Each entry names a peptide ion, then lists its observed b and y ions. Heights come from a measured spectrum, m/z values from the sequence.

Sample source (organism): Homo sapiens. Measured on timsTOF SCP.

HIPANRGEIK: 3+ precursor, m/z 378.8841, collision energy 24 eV
MZ:251.1503 rel:63 id:b2
MZ:260.1969 rel:68 id:y2
MZ:419.2401 rel:44 id:b4
MZ:438.2278 rel:57 id:b8++
MZ:442.7511 rel:100 id:y8++
MZ:446.2609 rel:59 id:y4
MZ:602.3621 rel:71 id:y5
MZ:716.4050 rel:57 id:y6
MZ:787.4421 rel:59 id:y7
MZ:884.4948 rel:30 id:y8

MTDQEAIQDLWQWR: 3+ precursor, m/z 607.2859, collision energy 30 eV
MZ:348.1224 rel:77 id:b3
MZ:361.1983 rel:50 id:y2
MZ:476.1810 rel:23 id:b4
MZ:489.2568 rel:77 id:y3
MZ:605.2236 rel:34 id:b5
MZ:675.3362 rel:100 id:y4
MZ:676.2607 rel:83 id:b6
MZ:788.4202 rel:40 id:y5
MZ:789.3447 rel:41 id:b7
MZ:903.4471 rel:23 id:y6
MZ:1031.5057 rel:53 id:y7
MZ:1032.4303 rel:24 id:b9

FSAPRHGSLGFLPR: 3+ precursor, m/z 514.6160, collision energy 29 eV
MZ:272.1717 rel:29 id:y2
MZ:385.2558 rel:51 id:y3
MZ:403.1976 rel:50 id:b4
MZ:492.2747 rel:62 id:y9++
MZ:505.7620 rel:10 id:b10++
MZ:532.3242 rel:44 id:y4
MZ:559.2987 rel:27 id:b5
MZ:570.3253 rel:44 id:y10++
MZ:589.3456 rel:58 id:y5
MZ:618.8516 rel:48 id:y11++
MZ:654.3702 rel:100 id:y12++
MZ:697.8862 rel:76 id:y13++
MZ:702.4297 rel:29 id:y6
MZ:789.4617 rel:36 id:y7
MZ:840.4111 rel:27 id:b8
MZ:846.4832 rel:29 id:y8
MZ:983.5421 rel:47 id:y9

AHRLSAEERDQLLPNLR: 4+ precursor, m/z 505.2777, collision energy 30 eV
MZ:365.2044 rel:51 id:b3
MZ:383.2037 rel:55 id:b7++
MZ:402.2459 rel:58 id:y3
MZ:499.2987 rel:89 id:y4
MZ:525.7756 rel:49 id:b9++
MZ:562.8304 rel:82 id:y9++
MZ:583.2891 rel:76 id:b10++
MZ:612.3828 rel:45 id:y5
MZ:627.3517 rel:58 id:y10++
MZ:647.3184 rel:50 id:b11++
MZ:691.8730 rel:45 id:y11++
MZ:703.8604 rel:55 id:b12++
MZ:725.4669 rel:31 id:y6
MZ:727.3915 rel:100 id:y12++
MZ:765.4002 rel:12 id:b7
MZ:853.5254 rel:40 id:y7
MZ:894.4428 rel:24 id:b8

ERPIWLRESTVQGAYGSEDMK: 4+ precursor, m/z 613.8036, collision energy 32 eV
MZ:543.2321 rel:94 id:y10++
MZ:634.8409 rel:100 id:b10++
MZ:666.2763 rel:97 id:y6
MZ:684.3751 rel:78 id:b11++
MZ:748.4044 rel:54 id:b12++
MZ:776.9152 rel:97 id:b13++
MZ:812.4337 rel:84 id:b14++
MZ:829.3397 rel:66 id:y7
MZ:829.3779 rel:31 id:y15++
MZ:922.4761 rel:56 id:b16++
MZ:957.3983 rel:56 id:y9

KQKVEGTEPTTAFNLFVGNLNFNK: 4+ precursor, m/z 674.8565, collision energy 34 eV
MZ:261.1557 rel:9 id:y2
MZ:375.2007 rel:23 id:y6++
MZ:385.2558 rel:22 id:b3
MZ:408.2242 rel:18 id:y3
MZ:450.7429 rel:36 id:b8++
MZ:453.2456 rel:29 id:y8++
MZ:484.3242 rel:11 id:b4
MZ:499.2693 rel:31 id:b9++
MZ:522.2671 rel:12 id:y4
MZ:526.7798 rel:21 id:y9++
MZ:549.7932 rel:28 id:b10++
MZ:600.3170 rel:51 id:b11++
MZ:613.3668 rel:11 id:b5
MZ:635.3511 rel:22 id:y5
MZ:635.8355 rel:70 id:b12++
MZ:640.3433 rel:9 id:y11++
MZ:670.3882 rel:25 id:b6
MZ:709.3698 rel:24 id:b13++
MZ:749.3940 rel:31 id:y6
MZ:749.3961 rel:16 id:y13++
MZ:766.3912 rel:30 id:b14++
MZ:771.4359 rel:18 id:b7
MZ:806.4155 rel:100 id:y7
MZ:822.9332 rel:36 id:b15++
MZ:896.4674 rel:21 id:b16++
MZ:900.4785 rel:32 id:b8
MZ:905.4839 rel:78 id:y8
MZ:1031.5338 rel:15 id:b19++
MZ:1042.5260 rel:15 id:y19++
MZ:1052.5524 rel:15 id:y9
MZ:1145.0973 rel:33 id:b21++
MZ:1165.6365 rel:16 id:y10
MZ:1218.6316 rel:19 id:b22++
MZ:1270.6638 rel:17 id:b12

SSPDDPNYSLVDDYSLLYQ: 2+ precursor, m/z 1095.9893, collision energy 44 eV
MZ:310.1397 rel:100 id:y2
MZ:423.2238 rel:89 id:y3
MZ:536.3079 rel:88 id:y4
MZ:623.3399 rel:62 id:y5
MZ:786.4033 rel:59 id:y6
MZ:876.3370 rel:91 id:b8
MZ:1016.4571 rel:69 id:y8
MZ:1076.4531 rel:95 id:b10
MZ:1175.5215 rel:45 id:b11

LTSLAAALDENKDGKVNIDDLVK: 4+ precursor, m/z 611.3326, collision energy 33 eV
MZ:246.1812 rel:45 id:y2
MZ:302.1711 rel:36 id:b3
MZ:359.2653 rel:54 id:y3
MZ:474.2922 rel:83 id:y4
MZ:550.8192 rel:62 id:y10++
MZ:589.3192 rel:46 id:y5
MZ:671.8461 rel:100 id:b13++
MZ:672.3801 rel:54 id:y12++
MZ:702.4033 rel:63 id:y6
MZ:729.4016 rel:49 id:y13++
MZ:764.4043 rel:42 id:b15++
MZ:793.9229 rel:64 id:y14++
MZ:816.4462 rel:55 id:y7
MZ:851.4363 rel:55 id:y15++
MZ:870.9600 rel:49 id:b17++
MZ:907.9783 rel:58 id:y16++
MZ:915.5146 rel:31 id:y8
MZ:943.4969 rel:11 id:y17++
MZ:979.0154 rel:31 id:y18++
MZ:1014.5340 rel:93 id:y19++
MZ:1042.5289 rel:45 id:b20++

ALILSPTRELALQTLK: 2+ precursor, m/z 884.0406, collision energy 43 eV
MZ:260.1969 rel:53 id:y2
MZ:361.2445 rel:80 id:y3
MZ:411.2966 rel:63 id:b4
MZ:489.3031 rel:54 id:y4
MZ:498.3286 rel:59 id:b5
MZ:595.3813 rel:7 id:b6
MZ:673.4243 rel:69 id:y6
MZ:786.5084 rel:24 id:y7
MZ:1094.6569 rel:52 id:b10
MZ:1165.6940 rel:32 id:b11
MZ:1406.8365 rel:100 id:b13

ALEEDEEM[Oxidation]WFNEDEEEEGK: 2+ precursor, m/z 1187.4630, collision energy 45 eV
MZ:314.1711 rel:81 id:b3
MZ:333.1768 rel:72 id:y3
MZ:443.2137 rel:100 id:b4
MZ:462.2195 rel:61 id:y4
MZ:687.2832 rel:92 id:b6
MZ:720.3046 rel:41 id:y6
MZ:816.3257 rel:57 id:b7
MZ:835.3316 rel:67 id:y7
MZ:963.3611 rel:62 id:b8
MZ:964.3742 rel:21 id:y8
MZ:1078.4171 rel:58 id:y9
MZ:1149.4404 rel:55 id:b9

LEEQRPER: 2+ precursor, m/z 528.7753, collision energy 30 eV
MZ:243.1339 rel:100 id:b2
MZ:304.1616 rel:27 id:y2
MZ:372.1765 rel:27 id:b3
MZ:401.2143 rel:45 id:y3
MZ:500.2351 rel:49 id:b4
MZ:557.3154 rel:4 id:y4
MZ:656.3362 rel:25 id:b5
MZ:685.3740 rel:28 id:y5
MZ:882.4316 rel:35 id:b7
MZ:943.4592 rel:33 id:y7

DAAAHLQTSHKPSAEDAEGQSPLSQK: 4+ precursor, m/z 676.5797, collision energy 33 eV
MZ:286.6738 rel:100 id:y5++
MZ:330.1898 rel:60 id:y6++
MZ:466.2045 rel:24 id:b5
MZ:475.2875 rel:62 id:y4
MZ:572.3402 rel:37 id:y5
MZ:580.2831 rel:39 id:y11++
MZ:659.3723 rel:34 id:y6
MZ:772.8762 rel:27 id:b15++
MZ:787.4308 rel:10 id:y7
MZ:808.3948 rel:60 id:b8
MZ:830.3897 rel:35 id:b16++
MZ:844.4523 rel:29 id:y8
MZ:865.9083 rel:34 id:b17++
MZ:930.4296 rel:39 id:b18++
MZ:973.4949 rel:23 id:y9
MZ:1066.4856 rel:26 id:b21++

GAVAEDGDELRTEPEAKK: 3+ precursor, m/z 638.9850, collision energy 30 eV
MZ:228.1343 rel:21 id:b3
MZ:275.2078 rel:19 id:y2
MZ:286.6738 rel:22 id:y5++
MZ:299.1714 rel:31 id:b4
MZ:346.2449 rel:18 id:y3
MZ:428.2140 rel:28 id:b5
MZ:536.3115 rel:20 id:y9++
MZ:543.2409 rel:14 id:b6
MZ:557.2622 rel:24 id:b11++
MZ:572.3402 rel:36 id:y5
MZ:600.8328 rel:16 id:y10++
MZ:658.3463 rel:11 id:y11++
MZ:672.3073 rel:17 id:b13++
MZ:686.8570 rel:38 id:y12++
MZ:715.2893 rel:12 id:b8
MZ:744.3704 rel:79 id:y13++
MZ:802.4305 rel:11 id:y7
MZ:808.8917 rel:75 id:y14++
MZ:820.8735 rel:16 id:b16++
MZ:844.3319 rel:12 id:b9
MZ:844.4103 rel:100 id:y15++
MZ:884.9210 rel:16 id:b17++
MZ:893.9445 rel:59 id:y16++
MZ:1071.6157 rel:9 id:y9
MZ:1200.6583 rel:10 id:y10
MZ:1343.6074 rel:11 id:b13

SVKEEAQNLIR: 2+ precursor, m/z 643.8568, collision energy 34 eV
MZ:444.2453 rel:60 id:b4
MZ:515.3300 rel:50 id:y4
MZ:573.2878 rel:77 id:b5
MZ:643.3886 rel:73 id:y5
MZ:714.4257 rel:51 id:y6
MZ:843.4683 rel:47 id:y7
MZ:972.5109 rel:100 id:y8
MZ:1112.5946 rel:6 id:b10